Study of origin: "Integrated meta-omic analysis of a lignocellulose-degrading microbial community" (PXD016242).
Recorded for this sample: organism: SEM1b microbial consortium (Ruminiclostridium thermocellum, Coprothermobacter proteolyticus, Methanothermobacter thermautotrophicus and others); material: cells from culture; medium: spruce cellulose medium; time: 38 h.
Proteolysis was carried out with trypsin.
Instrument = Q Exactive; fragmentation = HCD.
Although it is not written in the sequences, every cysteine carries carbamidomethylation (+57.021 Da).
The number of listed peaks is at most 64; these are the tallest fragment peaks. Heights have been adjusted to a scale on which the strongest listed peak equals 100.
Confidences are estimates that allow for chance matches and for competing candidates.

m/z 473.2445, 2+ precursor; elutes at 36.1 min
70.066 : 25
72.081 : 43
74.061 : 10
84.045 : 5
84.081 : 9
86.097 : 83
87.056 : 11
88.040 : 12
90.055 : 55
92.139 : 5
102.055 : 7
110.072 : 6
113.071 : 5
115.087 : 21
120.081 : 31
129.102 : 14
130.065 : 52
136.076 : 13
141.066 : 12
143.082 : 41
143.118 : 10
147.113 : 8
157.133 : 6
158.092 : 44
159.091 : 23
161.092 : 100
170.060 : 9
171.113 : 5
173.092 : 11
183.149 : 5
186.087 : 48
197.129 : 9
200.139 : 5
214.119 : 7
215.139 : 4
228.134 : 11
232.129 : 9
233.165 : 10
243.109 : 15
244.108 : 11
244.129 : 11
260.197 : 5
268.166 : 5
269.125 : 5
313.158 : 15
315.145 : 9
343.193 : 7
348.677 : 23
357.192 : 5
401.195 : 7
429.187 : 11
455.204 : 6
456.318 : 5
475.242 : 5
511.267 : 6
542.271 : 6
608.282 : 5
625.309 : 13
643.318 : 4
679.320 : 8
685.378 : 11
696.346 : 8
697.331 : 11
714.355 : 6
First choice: NAGWLTAAAA
Match confidence: 0.99
Monoisotopic mass: 944.4716 Da
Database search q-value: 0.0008
From protein: Pyrophosphate--fructose 6-phosphate 1-phosphotransferase (pfp, A3DCA6)
Measured neutral mass: 944.474 Da
Termini: one end was not made by the enzyme
Fragment assignments: y1 +A = 90.055, y2 +A = 161.092, y3 +A = 232.129, b2 +NA = 186.087, b3 +G = 243.109, b4 +W = 429.187, b5 +L = 542.271, b6 +T = 643.318, b7 +A = 714.355, y2-H2O = 143.082, y3-H2O = 214.119, b6-H2O = 625.309, b7-H2O = 696.346, b7-NH3 = 697.331, a1 = 87.056, a2 = 158.092, a4 = 401.195, internal TA = 173.092, internal LT-H2O = 197.129, internal LT = 215.139, internal GW = 244.108, internal TAA = 244.129, internal AGW = 315.145, internal GWL = 357.192, imm T = 74.061, imm L/I = 86.097, imm W = 159.091